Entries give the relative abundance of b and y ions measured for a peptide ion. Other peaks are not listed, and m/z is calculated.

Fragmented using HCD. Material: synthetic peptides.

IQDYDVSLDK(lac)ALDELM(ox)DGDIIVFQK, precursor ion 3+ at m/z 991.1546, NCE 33
147.113   199 <y1>
242.150   69 <b2>
261.158   35 <y4^2+>
275.171   80 <y2>
357.177   1000 <b3>
422.240   163 <y3>
521.308   93 <y4>
634.392   52 <y5>
635.267   31 <b5>
734.336   57 <b6>
919.525   35 <y8>
1034.552   70 <y9>
1181.587   86 <y10>
1249.595   38 <b10>

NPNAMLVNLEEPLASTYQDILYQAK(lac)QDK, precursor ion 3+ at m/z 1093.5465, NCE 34
147.113   516 <y1>
212.103   296 <b2>
262.140   249 <y2>
390.198   299 <y3>
397.183   462 <b4>
528.224   338 <b5>
590.314   702 <y4>
641.308   420 <b6>
661.352   620 <y5>
740.376   559 <b7>
789.410   528 <y6>
854.419   248 <b8>
952.473   1000 <y7>
967.503   196 <b9>
1065.557   792 <y8>
1096.546   276 <b10>
1178.642   177 <y9>
1225.588   407 <b11>
1293.668   335 <y10>
1506.762   252 <b14>

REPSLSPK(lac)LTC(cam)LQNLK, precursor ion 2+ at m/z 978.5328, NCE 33
147.113   575 <y1>
260.197   386 <y2>
286.151   407 <b2>
374.240   525 <y3>
470.236   110 <b4>
484.264   107 <b8^2+>
502.298   178 <y4>
540.806   199 <b9^2+>
583.320   354 <b5>
591.330   202 <b10^2+>
615.382   125 <y5>
670.352   1000 <b6>
767.405   38 <b7>
967.521   701 <b8>
1080.605   559 <b9>
1181.652   711 <b10>

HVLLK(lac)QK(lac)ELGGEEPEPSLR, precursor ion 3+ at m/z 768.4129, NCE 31
175.119   148 <y1>
236.648   17 <y4^2+>
237.135   163 <b2>
288.203   103 <y2>
332.213   85 <b5^2+>
349.695   101 <y6^2+>
375.235   24 <y3>
463.303   148 <b4>
472.288   428 <y4>
496.300   153 <b7^2+>
507.249   34 <y9^2+>
560.822   70 <b8^2+>
592.301   75 <y11^2+>
601.330   57 <y5>
617.364   66 <b9^2+>
663.419   224 <b5>
674.385   5 <b11^2+>
698.383   1000 <y6>
791.477   232 <b6>
827.426   136 <y7>
916.475   18 <b15^2+>
956.468   79 <y8>
991.594   69 <b7>
1013.490   185 <y9>
1070.511   447 <y10>
1120.636   212 <b8>
1183.595   129 <y11>
1233.720   38 <b9>
1290.742   24 <b10>
1312.638   17 <y12>
1476.806   21 <b12>
1605.848   7 <b13>

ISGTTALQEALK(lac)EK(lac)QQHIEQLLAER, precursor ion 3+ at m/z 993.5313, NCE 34
175.119   1000 <y1>
201.123   473 <b2>
304.162   155 <y2>
375.199   377 <y3>
488.283   438 <y4>
531.277   242 <b6>
601.367   313 <y5>
643.354   146 <b12^2+>
729.425   466 <y6>
782.926   301 <y12^2+>
847.447   217 <y13^2+>
858.468   702 <y7>
947.505   647 <y14^2+>
971.552   613 <y8>
1004.047   451 <y15^2+>
1039.566   587 <y16^2+>
1104.087   397 <y17^2+>
1108.611   977 <y9>
1168.116   433 <y18^2+>
1224.658   482 <y19^2+>
1236.670   547 <y10>
1260.177   321 <y20^2+>
1302.698   464 <b22^2+>
1364.728   561 <y11>
1389.735   317 <y23^2+>
1564.844   480 <y12>
1693.887   559 <y13>
1894.003   247 <y14>

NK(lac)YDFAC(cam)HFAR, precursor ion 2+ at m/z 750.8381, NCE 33
175.119   1000 <y1>
246.156   73 <y2>
315.166   457 <b2>
393.224   211 <y3>
478.230   60 <b3>

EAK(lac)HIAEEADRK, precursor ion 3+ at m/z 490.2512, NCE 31
147.113   807 <y1>
152.111   201 <y2^2+>
201.087   177 <b2>
209.624   31 <y3^2+>
245.143   384 <y4^2+>
269.635   40 <b4^2+>
303.214   320 <y2>
309.664   136 <y5^2+>
326.177   37 <b5^2+>
361.695   28 <b6^2+>
374.185   127 <y6^2+>
401.203   121 <b3>
409.704   293 <y7^2+>
418.241   413 <y3>
426.217   121 <b7^2+>
466.246   62 <y8^2+>
489.278   809 <y4>
534.775   339 <y9^2+>
538.262   150 <b4>
618.321   1000 <y5>
634.833   386 <y10^2+>
651.346   118 <b5>
661.820   48 <b11^2+>
670.352   185 <y11^2+>
722.383   102 <b6>
747.363   544 <y6>
818.400   286 <y7>
851.426   91 <b7>
931.484   53 <y8>
1068.543   23 <y9>
1166.532   7 <b10>